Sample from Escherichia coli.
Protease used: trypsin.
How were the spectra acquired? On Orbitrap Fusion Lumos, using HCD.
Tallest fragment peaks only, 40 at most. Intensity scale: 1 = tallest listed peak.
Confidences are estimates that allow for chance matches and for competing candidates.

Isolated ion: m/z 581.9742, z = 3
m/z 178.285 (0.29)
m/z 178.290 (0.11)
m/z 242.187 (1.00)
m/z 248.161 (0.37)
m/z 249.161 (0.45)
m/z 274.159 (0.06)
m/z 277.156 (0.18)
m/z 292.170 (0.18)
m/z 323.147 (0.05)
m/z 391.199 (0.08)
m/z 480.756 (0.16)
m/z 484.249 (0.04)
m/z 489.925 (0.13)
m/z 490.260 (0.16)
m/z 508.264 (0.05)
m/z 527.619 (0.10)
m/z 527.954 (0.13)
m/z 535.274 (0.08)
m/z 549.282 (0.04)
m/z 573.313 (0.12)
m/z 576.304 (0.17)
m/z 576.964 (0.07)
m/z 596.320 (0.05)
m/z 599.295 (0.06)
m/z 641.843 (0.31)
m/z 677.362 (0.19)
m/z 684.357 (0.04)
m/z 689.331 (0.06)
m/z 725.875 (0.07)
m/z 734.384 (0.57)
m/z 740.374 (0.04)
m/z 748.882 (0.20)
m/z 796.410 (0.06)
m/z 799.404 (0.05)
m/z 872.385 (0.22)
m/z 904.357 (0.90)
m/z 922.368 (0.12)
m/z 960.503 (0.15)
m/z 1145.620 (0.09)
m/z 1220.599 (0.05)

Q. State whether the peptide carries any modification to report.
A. No, there is none to report.

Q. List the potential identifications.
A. YINAHGKPQSISAETK (prob. 0.99)

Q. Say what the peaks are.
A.
  248.16 y2
  249.16 a2
  277.16 b2
  323.15 internal NAH
  391.20 b3
  480.76 y9(2+)
  489.93 y14(3+)
  490.26 y14(3+)+i
  527.62 y15(3+)
  527.95 y15(3+)+i
  535.27 y5
  573.31 y11(2+)
  576.30 p-NH3(3+)
  596.32 b11-H2O(2+)
  599.30 b5
  641.84 y12(2+)
  677.36 y13(2+)
  684.36 b13(2+)
  725.88 y14-NH3(2+)
  734.38 y14(2+)
  740.37 b14-NH3(2+)
  748.88 b14(2+)
  799.40 b15(2+)
  960.50 y9
  1145.62 y11